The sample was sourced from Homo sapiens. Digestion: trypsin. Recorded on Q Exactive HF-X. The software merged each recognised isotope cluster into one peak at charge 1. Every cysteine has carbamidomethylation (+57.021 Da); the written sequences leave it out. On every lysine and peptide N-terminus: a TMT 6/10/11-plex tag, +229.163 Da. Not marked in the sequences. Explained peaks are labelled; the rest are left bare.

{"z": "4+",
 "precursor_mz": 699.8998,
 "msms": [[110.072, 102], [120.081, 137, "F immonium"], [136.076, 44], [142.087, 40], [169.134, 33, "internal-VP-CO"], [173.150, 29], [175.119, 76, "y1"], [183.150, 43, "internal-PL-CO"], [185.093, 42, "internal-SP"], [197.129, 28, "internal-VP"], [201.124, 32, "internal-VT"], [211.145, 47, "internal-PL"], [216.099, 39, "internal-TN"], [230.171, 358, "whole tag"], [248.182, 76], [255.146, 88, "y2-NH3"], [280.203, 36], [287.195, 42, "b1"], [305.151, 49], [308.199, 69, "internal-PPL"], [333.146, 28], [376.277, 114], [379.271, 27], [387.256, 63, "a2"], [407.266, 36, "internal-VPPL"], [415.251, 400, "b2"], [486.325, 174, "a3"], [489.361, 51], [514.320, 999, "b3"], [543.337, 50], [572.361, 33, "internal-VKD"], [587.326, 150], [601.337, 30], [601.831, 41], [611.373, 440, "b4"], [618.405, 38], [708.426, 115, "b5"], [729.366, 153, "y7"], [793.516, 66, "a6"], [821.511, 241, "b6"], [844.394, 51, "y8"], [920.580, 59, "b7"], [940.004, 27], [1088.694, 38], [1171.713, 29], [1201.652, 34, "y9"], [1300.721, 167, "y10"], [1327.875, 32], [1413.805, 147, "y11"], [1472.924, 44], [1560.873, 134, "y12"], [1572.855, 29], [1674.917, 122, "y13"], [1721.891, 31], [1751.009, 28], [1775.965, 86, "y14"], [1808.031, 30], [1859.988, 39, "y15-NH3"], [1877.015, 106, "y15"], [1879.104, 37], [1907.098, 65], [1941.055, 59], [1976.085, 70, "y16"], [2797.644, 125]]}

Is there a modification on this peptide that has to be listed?
No, none to report.

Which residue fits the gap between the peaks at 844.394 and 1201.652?
It works out to 357.258, which fits lysine (K) with a TMT 6/10/11-plex tag (residue mass 357.258).

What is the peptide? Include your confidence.
GQVPPLVTTNFLVKDQGNASPR, very strong, 99%

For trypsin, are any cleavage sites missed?
Missed sites: 1, after K14.

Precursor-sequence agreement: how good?
Calc. m/z 699.8998, error 0.0 ppm.

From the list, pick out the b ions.
b1, b2, b3, b4, b5, b6 and b7.